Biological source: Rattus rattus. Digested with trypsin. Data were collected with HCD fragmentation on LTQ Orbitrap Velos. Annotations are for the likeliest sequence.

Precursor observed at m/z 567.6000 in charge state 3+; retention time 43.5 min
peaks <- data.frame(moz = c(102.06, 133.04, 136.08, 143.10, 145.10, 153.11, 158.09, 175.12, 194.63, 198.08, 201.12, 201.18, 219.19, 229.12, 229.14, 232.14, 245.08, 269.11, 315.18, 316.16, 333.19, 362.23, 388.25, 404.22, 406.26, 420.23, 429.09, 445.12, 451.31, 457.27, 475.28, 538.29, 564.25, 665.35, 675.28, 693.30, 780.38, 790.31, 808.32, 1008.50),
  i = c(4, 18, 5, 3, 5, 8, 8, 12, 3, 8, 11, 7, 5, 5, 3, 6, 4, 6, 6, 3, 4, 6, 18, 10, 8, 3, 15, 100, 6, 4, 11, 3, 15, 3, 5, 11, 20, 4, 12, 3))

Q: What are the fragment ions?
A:
175.12	y1 +R
232.14	y2 +G
333.19	y3 +T
404.22	y4 +A
564.25	y5 +C[+57.0215]
693.30	y6 +E
808.32	y7 +D
406.26	b1 +[+304.2054]-T
665.35	b3 +C[+57.0215]V
780.38	b4 +D
1008.50	b6 +ID
158.09	y1-NH3
315.18	y3-H2O
316.16	y3-NH3
675.28	y6-H2O
790.31	y7-H2O
538.29	a2
102.06	imm. E
133.04	imm. C(cam)

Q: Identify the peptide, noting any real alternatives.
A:
#1 [+304.2054]-TC[+57.0215]VDIDEC[+57.0215]ATGR (99%)